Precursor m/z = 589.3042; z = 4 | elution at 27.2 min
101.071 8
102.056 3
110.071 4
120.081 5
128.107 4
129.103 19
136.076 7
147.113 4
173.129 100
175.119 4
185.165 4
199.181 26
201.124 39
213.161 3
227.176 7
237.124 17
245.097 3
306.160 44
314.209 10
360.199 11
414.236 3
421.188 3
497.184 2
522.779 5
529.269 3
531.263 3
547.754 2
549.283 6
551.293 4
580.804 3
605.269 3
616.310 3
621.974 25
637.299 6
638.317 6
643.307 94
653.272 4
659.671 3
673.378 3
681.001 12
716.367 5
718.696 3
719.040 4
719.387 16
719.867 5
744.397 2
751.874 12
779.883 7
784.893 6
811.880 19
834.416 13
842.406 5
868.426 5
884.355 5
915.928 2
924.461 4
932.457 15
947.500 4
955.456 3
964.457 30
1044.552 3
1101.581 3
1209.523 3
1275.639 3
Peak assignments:
* 175.119 = y1 +R
* 306.160 = y2 +M
* 421.188 = y3 +D
* 549.283 = y4 +K
* 719.387 = y6 +GI
* 360.199 = y6^2
* 834.416 = y7 +D
* 947.500 = y8 +L
* 1044.552 = y9 +P
* 522.779 = y9^2
* 1101.581 = y10 +G
* 551.293 = y10^2
* 1275.639 = y12 +SS
* 638.317 = y12^2
* 716.367 = y14^2 +GV
* 784.893 = y15^2 +H
* 842.406 = y16^2 +D
* 915.928 = y17^2 +M[Oxidation]
* 964.457 = y18^2 +P
* 643.307 = y18^3
* 681.001 = y19^3 +I
* 718.696 = y20^3 +I
* 201.124 = b2 +TV
* 314.209 = b3 +I
* 932.457 = y18-CH4SO^2
* 955.456 = y18-H2O^2
* 173.129 = a2
* 185.165 = int VI-CO
* 199.181 = int II-CO
* 213.161 = int VI
* 227.176 = int II
* 245.097 = int PM[Oxidation]
* 414.236 = int DGIK
* 497.184 = int PM[Oxidation]DH
* 653.272 = int PM[Oxidation]DHGV
* 110.071 = immonium H
Top hit: TVIIPM[Oxidation]DHGVSSGPLDGIKDMR (0.50) / TVIIPM[Oxidation]DHGVSSGPLDGLKDMR (0.50)
Leucine and isoleucine cannot be told apart here.
Neutral mass: 2353.188 Da

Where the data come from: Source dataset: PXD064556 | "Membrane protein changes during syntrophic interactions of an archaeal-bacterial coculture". The study's record names Nitratidesulfovibrio vulgaris str. Hildenborough and Methanococcus maripaludis S2. Conditions of this sample: treatment: monoculture; material: whole cells; medium: CCMA medium, anaerobic, 37 °C; time: stationary phase. Cleavage enzyme: trypsin. Note that the data were acquired on Orbitrap Exploris 480 with HCD fragmentation.